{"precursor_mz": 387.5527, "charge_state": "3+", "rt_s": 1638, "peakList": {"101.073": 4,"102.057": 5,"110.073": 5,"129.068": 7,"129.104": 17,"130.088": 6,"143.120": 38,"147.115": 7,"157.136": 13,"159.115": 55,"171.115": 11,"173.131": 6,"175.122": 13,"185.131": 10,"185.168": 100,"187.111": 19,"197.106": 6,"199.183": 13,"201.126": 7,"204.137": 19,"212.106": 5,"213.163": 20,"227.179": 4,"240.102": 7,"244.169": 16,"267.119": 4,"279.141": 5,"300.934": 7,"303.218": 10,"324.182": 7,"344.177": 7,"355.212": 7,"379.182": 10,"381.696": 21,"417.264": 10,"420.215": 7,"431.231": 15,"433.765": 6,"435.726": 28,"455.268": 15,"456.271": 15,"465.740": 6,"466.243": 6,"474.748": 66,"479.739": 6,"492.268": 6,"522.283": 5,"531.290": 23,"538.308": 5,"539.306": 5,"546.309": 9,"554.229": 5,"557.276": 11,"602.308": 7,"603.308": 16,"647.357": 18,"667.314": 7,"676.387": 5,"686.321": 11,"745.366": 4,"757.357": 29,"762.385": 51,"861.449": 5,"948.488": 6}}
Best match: VLSVDTEKNR
Estimated probability: 99%
Close rivals: nothing close
Chemical formula: C48H85N15O18
Calculated monoisotopic mass: 1159.6197 Da
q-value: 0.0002
Protein match: 30S ribosomal protein S1 (rpfA, A0A1D2LUN4)
Position in protein: 241-250
Organism: Brochothrix thermosphacta
Neutral mass: 1159.636 Da
Fragment annotation:
y1: 175.122
y3: 417.264
y4: 546.309
y5: 647.357
y5^2: 324.182
y6: 762.385
y6^2: 381.696
y7: 861.449
y7^2: 431.231
y8: 948.488
y8^2: 474.748
y9^2: 531.290
b2: 213.163
y8-H2O^2: 465.740
y9-H2O^2: 522.283
a2: 185.168
internal SV-CO: 159.115
internal LS-CO: 173.131
internal SV: 187.111
internal LS: 201.126
Imm-E: 102.057
y8-H2O^2 isotope: 466.243

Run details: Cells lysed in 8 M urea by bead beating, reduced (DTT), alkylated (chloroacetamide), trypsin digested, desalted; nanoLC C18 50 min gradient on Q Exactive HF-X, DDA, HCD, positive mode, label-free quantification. The sample: material: bacterial cells; medium: meat simulation medium; time: exponential growth phase. enzyme=trypsin. The measurements used Q Exactive HF-X as the mass spectrometer and HCD for fragmentation.